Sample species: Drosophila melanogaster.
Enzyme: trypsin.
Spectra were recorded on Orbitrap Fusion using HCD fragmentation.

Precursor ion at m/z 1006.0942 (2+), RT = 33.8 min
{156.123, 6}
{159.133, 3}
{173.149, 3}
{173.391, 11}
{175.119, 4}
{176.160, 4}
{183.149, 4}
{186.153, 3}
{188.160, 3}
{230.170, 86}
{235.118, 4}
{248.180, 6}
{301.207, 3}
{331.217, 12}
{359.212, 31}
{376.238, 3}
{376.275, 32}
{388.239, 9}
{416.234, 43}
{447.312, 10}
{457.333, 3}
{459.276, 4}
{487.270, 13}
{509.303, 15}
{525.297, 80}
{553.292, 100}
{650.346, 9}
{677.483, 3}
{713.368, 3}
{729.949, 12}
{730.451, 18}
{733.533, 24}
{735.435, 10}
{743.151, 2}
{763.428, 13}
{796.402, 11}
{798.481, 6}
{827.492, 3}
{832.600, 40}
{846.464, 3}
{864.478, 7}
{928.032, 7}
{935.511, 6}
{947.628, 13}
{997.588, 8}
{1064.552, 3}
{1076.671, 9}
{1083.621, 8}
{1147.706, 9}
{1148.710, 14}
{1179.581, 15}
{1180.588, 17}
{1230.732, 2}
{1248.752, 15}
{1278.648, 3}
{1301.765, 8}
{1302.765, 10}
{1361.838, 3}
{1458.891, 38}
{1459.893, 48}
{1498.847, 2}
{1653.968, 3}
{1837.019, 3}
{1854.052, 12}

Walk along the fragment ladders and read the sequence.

Taking the precursor at m/z 1006.0942 with its charge of 2+, we get a neutral mass of 2010.174 Da.

y ladder, read from the C-terminal end, beginning with water plus a proton (19.018):
y1 376.275: +357.257 = K(+229.16)
y2 733.533: +357.258 = K(+229.16)
y3 832.600: +99.067 = V
y4 947.628: +115.028 = D
y5 1076.671: +129.043 = E
y6 1147.706: +71.035 = A
y7 1248.752: +101.046 = T
y8 1361.838: +113.086 = L/I
y9 1458.891: +97.053 = P
Final y -> MH+: 552.29 = a mass that would fit H + W, after taking off the terminal +229.16

b ions, from the N-terminus, starting at a proton (1.007):
b1 359.212: +358.205 = E with the terminal +229.16
b2 416.234: +57.022 = G
b3 553.292: +137.058 = H
b4 650.346: +97.054 = P
b5 763.428: +113.082 = L/I
b6 864.478: +101.050 = T
b7 935.511: +71.033 = A
b8 1064.552: +129.041 = E
b9 1179.581: +115.029 = D
b10 1278.648: +99.067 = V
Spacing between the final b ion and MH+ minus water: 714.52 = perhaps K(+229.16) + K(+229.16)

Result: (tmt)-EGHPITAEDVK(tmt)K(tmt), 2010.172 Da (calculated). Caveat: nothing in these steps tells L from I.

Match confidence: 99%
Ion assignments: y1 (376.28) | y2 (733.53) | y3 (832.60) | y4 (947.63) | y5 (1076.67) | y6 (1147.71) | y7 (1248.75) | y8 (1361.84) | y9 (1458.89) | y9++ (729.95) | y10++ (798.48) | b1 (359.21) | b2 (416.23) | b3 (553.29) | b4 (650.35) | b5 (763.43) | b6 (864.48) | b7 (935.51) | b8 (1064.55) | b9 (1179.58) | b10 (1278.65) | b6-H2O (846.46) | a1 (331.22) | a2 (388.24) | a3 (525.30) | a5 (735.44) | int(HP) (235.12) | int(VK(tmt)) (457.33) | intact tag (230.17) | y9++ isotope (730.45) | b9 isotope (1180.59) | y9 isotope (1459.89)